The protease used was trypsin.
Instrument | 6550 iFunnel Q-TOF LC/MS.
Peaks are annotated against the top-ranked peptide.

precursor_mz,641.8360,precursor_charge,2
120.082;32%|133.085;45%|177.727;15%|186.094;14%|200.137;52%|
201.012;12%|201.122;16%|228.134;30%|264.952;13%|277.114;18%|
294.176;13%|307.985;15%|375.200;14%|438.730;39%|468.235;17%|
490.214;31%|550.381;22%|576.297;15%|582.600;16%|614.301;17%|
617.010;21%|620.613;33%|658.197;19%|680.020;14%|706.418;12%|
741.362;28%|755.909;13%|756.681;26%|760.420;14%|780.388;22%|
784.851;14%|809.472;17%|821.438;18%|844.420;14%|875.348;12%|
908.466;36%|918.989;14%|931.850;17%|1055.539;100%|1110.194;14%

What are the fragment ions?
y2 +FK	294.18
y6	706.42
y7 +D	821.44
y8 +S	908.47
y9 +F	1055.54
b2 +NI	228.13
b3 +F	375.20
y5-17	576.30
a2	200.14
F immonium	120.08

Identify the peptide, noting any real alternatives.
NIFSDILADFK, 0.99

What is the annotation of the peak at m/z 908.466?
The annotation at m/z 908.466 is y8, which stands for the last 8 residues (SDILADFK), charge 1+.